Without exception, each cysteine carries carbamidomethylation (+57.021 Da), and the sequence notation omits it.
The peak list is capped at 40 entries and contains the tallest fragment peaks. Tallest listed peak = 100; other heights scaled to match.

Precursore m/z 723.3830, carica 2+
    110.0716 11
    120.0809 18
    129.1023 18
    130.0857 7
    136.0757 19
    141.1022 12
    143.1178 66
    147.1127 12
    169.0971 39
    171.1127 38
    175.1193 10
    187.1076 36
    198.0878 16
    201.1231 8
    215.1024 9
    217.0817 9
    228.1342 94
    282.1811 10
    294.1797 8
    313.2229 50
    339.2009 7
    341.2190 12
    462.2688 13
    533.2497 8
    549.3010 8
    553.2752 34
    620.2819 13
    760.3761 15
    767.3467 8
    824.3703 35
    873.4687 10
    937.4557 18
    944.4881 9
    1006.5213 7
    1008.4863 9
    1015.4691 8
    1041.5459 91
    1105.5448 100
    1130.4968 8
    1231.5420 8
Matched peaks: {"y1 +R": 175.1193, "y4 +PM(ox)N": 533.2497, "y5 +S": 620.2819, "y6 +F": 767.3467, "y7 +G": 824.3703, "y8 +L": 937.4557, "y9 +A": 1008.4863, "y10 +P": 1105.5448, "y10²⁺": 553.2752, "b2 +AV": 171.1127, "b3 +G": 228.1342, "b4 +I": 341.2190, "y7-CH4SO": 760.3761, "y9-CH4SO": 944.4881, "y10-CH4SO": 1041.5459, "a2": 143.1178, "a4": 313.2229, "int. PA-CO": 141.1022, "int. PA": 169.0971, "int. IPA": 282.1811, "int. GIPA": 339.2009, "F immonium": 120.0809}
Plausible peptides:
#1 AVGIPALGFSPM(ox)NR 99%
Mods: oxidation on M12; Formula: C64H104N18O18S; Intensity explained: 76%; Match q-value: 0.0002; Protein match: Aminoacylase-1 (Acy1, Q99JW2); Species: Mus musculus; Measured neutral mass: 1444.751 Da; Residues whose order the peaks leave open: A1-V2, P11-N13

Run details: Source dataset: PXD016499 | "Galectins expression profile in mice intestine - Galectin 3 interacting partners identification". The sample under study is from Mus musculus. Recorded for this sample: strain: C57BL/6; material: jejunum enterocytes. Digestion of the proteins employed trypsin. The experiment used HCD for fragmentation.